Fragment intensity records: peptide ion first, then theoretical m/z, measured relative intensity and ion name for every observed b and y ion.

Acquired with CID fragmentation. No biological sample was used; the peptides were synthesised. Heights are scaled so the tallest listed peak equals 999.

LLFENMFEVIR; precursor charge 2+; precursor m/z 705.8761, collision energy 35
x=1297.66 | h=10 | ann=y10;
x=1236.63 | h=150 | ann=b10;
x=1184.58 | h=729 | ann=y9;
x=1123.55 | h=120 | ann=b9;
x=1037.51 | h=380 | ann=y8;
x=1024.48 | h=60 | ann=b8;
x=908.47 | h=539 | ann=y7;
x=895.44 | h=70 | ann=b7;
x=794.42 | h=230 | ann=y6;
x=748.37 | h=120 | ann=b6;
x=663.38 | h=649 | ann=y5;
x=649.33 | h=100 | ann=y10++;
x=617.33 | h=60 | ann=b5;
x=592.79 | h=999 | ann=y9++;
x=519.26 | h=10 | ann=y8++;
x=516.31 | h=330 | ann=y4;
x=503.29 | h=90 | ann=b4;
x=454.74 | h=20 | ann=y7++;
x=387.27 | h=170 | ann=y3;
x=374.24 | h=70 | ann=b3;
x=288.20 | h=140 | ann=y2;
x=227.18 | h=100 | ann=b2

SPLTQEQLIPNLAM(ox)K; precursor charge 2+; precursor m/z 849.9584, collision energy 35
x=1405.77 | h=10 | ann=b13;
x=1401.74 | h=20 | ann=y12;
x=1334.73 | h=40 | ann=b12;
x=1300.69 | h=30 | ann=y11;
x=1172.63 | h=60 | ann=y10;
x=1043.59 | h=50 | ann=y9;
x=1010.55 | h=539 | ann=b9;
x=915.53 | h=60 | ann=y8;
x=897.47 | h=120 | ann=b8;
x=802.45 | h=180 | ann=y7;
x=784.38 | h=40 | ann=b7;
x=701.37 | h=10 | ann=y12++;
x=689.37 | h=999 | ann=y6;
x=656.33 | h=40 | ann=b6;
x=592.31 | h=10 | ann=y5;
x=527.28 | h=20 | ann=b5;
x=478.27 | h=10 | ann=y4;
x=399.22 | h=10 | ann=b4;
x=365.19 | h=30 | ann=y3;
x=294.15 | h=10 | ann=y2

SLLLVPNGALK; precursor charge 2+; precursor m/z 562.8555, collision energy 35
x=978.60 | h=20 | ann=b10;
x=924.59 | h=140 | ann=y9;
x=865.51 | h=10 | ann=b9;
x=811.50 | h=310 | ann=y8;
x=698.42 | h=480 | ann=y7;
x=599.35 | h=999 | ann=y6;
x=526.36 | h=569 | ann=b5;
x=519.34 | h=10 | ann=y10++;
x=462.80 | h=270 | ann=y9++;
x=427.29 | h=260 | ann=b4;
x=314.21 | h=200 | ann=b3;
x=201.12 | h=70 | ann=b2